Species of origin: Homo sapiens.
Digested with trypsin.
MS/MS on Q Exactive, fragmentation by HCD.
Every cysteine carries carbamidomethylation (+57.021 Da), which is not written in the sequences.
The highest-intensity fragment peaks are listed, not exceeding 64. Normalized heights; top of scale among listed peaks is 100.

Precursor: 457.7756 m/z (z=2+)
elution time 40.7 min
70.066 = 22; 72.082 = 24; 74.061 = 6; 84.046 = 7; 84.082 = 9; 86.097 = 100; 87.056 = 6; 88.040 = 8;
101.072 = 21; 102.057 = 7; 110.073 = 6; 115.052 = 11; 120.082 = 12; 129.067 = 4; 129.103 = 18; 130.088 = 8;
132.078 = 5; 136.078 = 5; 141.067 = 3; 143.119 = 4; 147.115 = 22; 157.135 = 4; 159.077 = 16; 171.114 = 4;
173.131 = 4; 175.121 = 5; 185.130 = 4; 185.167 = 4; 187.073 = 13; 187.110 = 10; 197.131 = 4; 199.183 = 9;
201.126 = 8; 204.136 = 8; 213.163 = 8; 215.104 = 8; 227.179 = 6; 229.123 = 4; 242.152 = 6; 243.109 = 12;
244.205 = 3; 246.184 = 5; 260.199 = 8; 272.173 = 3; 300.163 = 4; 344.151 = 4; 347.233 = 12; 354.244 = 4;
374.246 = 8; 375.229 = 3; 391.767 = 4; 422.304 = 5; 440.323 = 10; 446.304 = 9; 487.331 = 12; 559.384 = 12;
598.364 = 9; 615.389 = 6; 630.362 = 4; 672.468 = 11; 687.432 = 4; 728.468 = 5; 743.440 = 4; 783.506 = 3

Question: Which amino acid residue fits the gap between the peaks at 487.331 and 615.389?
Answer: The observed gap, 128.058, agrees with the residue mass of glutamine (Q), 128.059.

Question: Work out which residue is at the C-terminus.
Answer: K (lysine).

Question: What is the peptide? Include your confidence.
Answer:
#1 DALQLGLGK (confident, 99%)

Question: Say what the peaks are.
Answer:
84.046 → immonium Q-NH3
84.082 → immonium K-NH3
86.097 → immonium L/I
88.040 → a1
101.072 → immonium Q
129.103 → y1-H2O
130.088 → y1-NH3
147.115 → y1
159.077 → a2
187.073 → b2
187.110 → y2-NH3
204.136 → y2
300.163 → b3
374.246 → y4
487.331 → y5
598.364 → y6-NH3
615.389 → y6
728.468 → y7

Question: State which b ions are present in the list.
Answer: b2 and b3.

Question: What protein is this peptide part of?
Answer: Urokinase-type plasminogen activator (PLAU, P00749), residues 110 to 118.